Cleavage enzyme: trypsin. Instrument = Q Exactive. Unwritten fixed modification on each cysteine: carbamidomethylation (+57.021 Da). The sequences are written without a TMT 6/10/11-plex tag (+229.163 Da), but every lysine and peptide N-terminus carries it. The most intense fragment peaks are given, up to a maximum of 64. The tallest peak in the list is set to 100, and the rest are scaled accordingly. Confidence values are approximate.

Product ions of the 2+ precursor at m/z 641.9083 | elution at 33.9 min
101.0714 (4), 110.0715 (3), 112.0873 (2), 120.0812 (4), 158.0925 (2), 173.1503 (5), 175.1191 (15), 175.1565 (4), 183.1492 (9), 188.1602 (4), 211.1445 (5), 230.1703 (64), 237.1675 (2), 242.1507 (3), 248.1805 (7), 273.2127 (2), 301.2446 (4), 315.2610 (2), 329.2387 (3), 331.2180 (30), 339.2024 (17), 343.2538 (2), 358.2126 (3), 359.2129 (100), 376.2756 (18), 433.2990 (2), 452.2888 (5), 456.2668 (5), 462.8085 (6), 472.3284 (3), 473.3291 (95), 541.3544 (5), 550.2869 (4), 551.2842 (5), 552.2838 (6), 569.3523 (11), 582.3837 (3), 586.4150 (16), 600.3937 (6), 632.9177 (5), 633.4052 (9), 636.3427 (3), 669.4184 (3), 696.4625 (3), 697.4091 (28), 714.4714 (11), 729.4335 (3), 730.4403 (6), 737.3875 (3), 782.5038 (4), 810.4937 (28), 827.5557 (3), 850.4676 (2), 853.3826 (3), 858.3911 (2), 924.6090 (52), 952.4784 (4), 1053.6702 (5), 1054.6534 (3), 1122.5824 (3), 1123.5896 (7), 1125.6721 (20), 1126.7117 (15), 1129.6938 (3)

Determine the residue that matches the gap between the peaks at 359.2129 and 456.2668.
Here the gap is 97.0539, a match for proline (P) with its residue mass of 97.0528.

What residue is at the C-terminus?
Lysine (K)

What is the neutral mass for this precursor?
Computed: 1281.802 Da. Method: (m/z − 1.00728) × 2.

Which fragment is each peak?
376.2756 [y1] | 473.3291 [y2] | 586.4150 [y3] | 714.4714 [y4] | 827.5557 [y5] | 924.6090 [y6] | 462.8085 [y6++] | 359.2129 [b1] | 456.2668 [b2] | 569.3523 [b3] | 697.4091 [b4] | 810.4937 [b5] | 696.4625 [y4-H2O] | 331.2180 [a1] | 541.3544 [a3] | 669.4184 [a4] | 782.5038 [a5] | 183.1492 [int. PI-CO] | 211.1445 [int. PI] | 242.1507 [int. IQ] | 339.2024 [int. PIQ] | 452.2888 [int. PIQL] | 101.0714 [Q immonium] | 230.1703 [cleaved tag]

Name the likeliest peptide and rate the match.
EPIQLPK (prob. 0.99)

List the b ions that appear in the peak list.
b1, b2, b3, b4 and b5.

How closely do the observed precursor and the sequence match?
Expected m/z 641.9104; deviation -3.2 ppm.

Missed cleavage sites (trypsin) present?
No missed cleavages.

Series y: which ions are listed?
y1, y2, y3, y4, y5 and y6.